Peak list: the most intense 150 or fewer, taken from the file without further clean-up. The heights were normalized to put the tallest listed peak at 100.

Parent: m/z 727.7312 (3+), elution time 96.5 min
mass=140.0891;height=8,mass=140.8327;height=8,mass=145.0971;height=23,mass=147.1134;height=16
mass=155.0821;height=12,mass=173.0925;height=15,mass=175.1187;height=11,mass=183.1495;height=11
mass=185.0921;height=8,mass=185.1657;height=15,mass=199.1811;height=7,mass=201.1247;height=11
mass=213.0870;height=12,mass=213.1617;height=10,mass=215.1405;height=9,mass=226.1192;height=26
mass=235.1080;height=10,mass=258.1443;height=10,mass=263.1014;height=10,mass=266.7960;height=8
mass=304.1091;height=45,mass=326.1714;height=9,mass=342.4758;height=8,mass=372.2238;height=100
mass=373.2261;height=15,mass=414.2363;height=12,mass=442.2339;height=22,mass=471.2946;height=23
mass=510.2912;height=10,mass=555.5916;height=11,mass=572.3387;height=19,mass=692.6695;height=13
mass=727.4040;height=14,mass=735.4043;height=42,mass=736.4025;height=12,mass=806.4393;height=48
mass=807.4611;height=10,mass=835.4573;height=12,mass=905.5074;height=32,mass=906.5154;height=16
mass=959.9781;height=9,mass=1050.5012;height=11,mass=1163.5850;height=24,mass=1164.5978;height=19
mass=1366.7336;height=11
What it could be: {"SSGPIPDLPEGIIVAYTVPQK": "very strong"}
Formula: C100H161N23O31
Theoretical neutral mass: 2180.1729 Da
Precursor mass error: -0.5 ppm
Cleavages seen: 10 of 20
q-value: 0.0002
Source protein: Ubiquitin-like modifier-activating enzyme 5 (UBA5, A7MAZ3)
Observed mass: 2180.172 Da
Residues the ladder does not order: S1-I5, P6-G11, P19-Q20
Peak identities: y_1 (147.1134), y_3 (372.2238), y_4 (471.2946), y_5 (572.3387), y_6 (735.4043), y_7 (806.4393), y_8 (905.5074), b_5 (442.2339), b_11 (1050.5012), b_12 (1163.5850), y_2-NH3 (258.1443), a_5 (414.2363), int. GP (155.0821), int. PD-CO (185.0921), int. IV-CO (185.1657), int. TV (201.1247), int. PD (213.0870), int. IV (213.1617), int. PQ (226.1192), int. AY (235.1080), int. IPD (326.1714), int. PEGII (510.2912), y_3 isotope (373.2261), y_6 isotope (736.4025), y_8 isotope (906.5154), b_12 isotope (1164.5978)

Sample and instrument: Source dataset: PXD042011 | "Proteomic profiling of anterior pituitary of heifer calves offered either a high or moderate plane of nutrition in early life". Organism(s): Bos taurus. The sample: material: anterior pituitary; time: 21 weeks of age. The enzyme used for digestion was trypsin. Tandem mass spectra were obtained on Q Exactive HF by means of HCD fragmentation.